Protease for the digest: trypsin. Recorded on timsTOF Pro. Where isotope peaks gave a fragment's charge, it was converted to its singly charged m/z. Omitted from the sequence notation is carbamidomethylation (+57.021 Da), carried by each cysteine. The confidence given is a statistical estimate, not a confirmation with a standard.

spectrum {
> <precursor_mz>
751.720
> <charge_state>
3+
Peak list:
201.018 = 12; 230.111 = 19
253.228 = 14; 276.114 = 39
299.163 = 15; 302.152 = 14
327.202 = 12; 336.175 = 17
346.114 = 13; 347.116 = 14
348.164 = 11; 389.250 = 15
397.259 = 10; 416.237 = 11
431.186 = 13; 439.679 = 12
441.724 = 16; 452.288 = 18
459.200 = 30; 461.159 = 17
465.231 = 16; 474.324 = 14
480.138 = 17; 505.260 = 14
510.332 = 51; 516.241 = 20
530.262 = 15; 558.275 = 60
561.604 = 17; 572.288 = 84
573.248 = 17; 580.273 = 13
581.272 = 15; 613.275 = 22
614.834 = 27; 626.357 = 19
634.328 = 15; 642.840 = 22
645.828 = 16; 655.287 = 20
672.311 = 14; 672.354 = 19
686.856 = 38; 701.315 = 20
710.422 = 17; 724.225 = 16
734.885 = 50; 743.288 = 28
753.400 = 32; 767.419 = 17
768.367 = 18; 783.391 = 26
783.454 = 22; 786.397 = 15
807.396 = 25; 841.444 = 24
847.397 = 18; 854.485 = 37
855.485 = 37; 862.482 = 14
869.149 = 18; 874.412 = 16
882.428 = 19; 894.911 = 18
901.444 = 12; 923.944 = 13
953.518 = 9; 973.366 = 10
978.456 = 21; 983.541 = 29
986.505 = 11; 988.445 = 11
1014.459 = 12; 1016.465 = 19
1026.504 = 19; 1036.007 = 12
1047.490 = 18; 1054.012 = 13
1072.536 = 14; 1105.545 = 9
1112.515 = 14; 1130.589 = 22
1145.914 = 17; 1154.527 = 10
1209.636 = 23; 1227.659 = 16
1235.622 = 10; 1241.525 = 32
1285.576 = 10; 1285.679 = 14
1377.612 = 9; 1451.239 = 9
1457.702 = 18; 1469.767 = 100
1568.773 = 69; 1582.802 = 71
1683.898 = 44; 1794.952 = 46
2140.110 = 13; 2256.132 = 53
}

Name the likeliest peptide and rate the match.
1. LCGQLVNPSGPFEACLLHLK (prob. 99%)

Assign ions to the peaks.
572.288: b5
1582.802: y14
510.332: y4
734.885: y13(2+)
1794.952: y16
855.485: y7 M+1
854.485: y7
459.200: b4
983.541: y8
783.391: y14-17(2+)
841.444: y15(2+)
1209.636: y10-18
642.840: y11(2+)
1130.589: y9
783.454: y6
1026.504: b10
768.367: b7-17
1227.659: y10
634.328: y11-17(2+)
302.152: internal-GPF
2140.110: y19
1054.012: b19(2+)
327.202: internal-LVN
397.259: y3
1105.545: b11-18

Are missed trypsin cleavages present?
No, none.

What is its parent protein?
Zonadhesin (Zan, O88799), residues 1483 to 1502 (not unique: other genes encoding it, 1).